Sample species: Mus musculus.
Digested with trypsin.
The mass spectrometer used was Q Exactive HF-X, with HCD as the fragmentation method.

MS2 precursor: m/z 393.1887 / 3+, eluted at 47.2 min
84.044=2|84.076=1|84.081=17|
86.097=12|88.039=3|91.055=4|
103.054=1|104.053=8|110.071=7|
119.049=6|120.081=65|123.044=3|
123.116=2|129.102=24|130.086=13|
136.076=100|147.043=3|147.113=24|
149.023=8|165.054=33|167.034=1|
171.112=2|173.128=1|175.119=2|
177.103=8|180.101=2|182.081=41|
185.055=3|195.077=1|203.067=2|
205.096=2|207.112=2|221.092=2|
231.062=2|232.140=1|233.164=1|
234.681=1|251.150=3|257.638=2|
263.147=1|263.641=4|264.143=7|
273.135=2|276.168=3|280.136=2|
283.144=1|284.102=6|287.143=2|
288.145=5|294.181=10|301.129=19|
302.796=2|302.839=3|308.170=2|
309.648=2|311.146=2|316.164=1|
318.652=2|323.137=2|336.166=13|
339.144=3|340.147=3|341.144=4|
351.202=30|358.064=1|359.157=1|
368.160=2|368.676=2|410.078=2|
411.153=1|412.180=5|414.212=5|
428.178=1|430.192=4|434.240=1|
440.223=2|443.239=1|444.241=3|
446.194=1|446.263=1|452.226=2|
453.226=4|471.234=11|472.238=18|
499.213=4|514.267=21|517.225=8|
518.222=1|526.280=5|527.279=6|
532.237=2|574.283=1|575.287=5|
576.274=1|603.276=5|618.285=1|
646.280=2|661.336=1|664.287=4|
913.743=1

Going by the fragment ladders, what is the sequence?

The precursor at m/z 393.1887 with charge 3+ has a neutral mass of 1176.544 Da.

y ions: C-terminus first, starting mass water plus a proton (19.018):
y1 147.113: +128.095 = K
y2 294.181: +147.068 = F
y3 351.202: +57.021 = G
y4 514.267: +163.065 = Y
y5 661.336: +147.069 = F
The gap from the last y ion to the whole peptide (MH+) is 516.22, which corresponds to an unassigned stretch

From the N-terminus, the b series, with one proton (1.007) as its origin:
b2 231.062: +230.055 = a mass that would fit D + D
b3 359.157: +128.095 = K
b4 430.192: +71.035 = A
b5 517.225: +87.033 = S
b6 664.287: +147.062 = F

That gives [230.055 Da]KASFYGFK; these steps do not settle the rest.

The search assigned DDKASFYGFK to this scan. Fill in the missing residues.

DD weighs 230.054, for the gap of 230.055.
Calculated mass 1176.545 Da; observed 1176.544 Da.

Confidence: 0.99
Labelled peaks: Imm-K-NH3 84.081 | a1 88.039 | Imm-F 120.081 | y1-H2O 129.102 | y1-NH3 130.086 | Imm-Y 136.076 | y1 147.113 | internal-GF-CO 177.103 | a2 203.067 | internal-GF 205.096 | internal-YG 221.092 | b2 231.062 | y4++ 257.638 | y2-H2O 276.168 | y2 294.181 | b3-H2O 341.144 | y3 351.202 | b3 359.157 | internal-FYG 368.160 | b4-H2O 412.180 | b4 430.192 | internal-KASF 434.240 | b5-H2O 499.213 | y4 514.267 | b5 517.225 | b6-H2O 646.280 | y5 661.336 | b6 664.287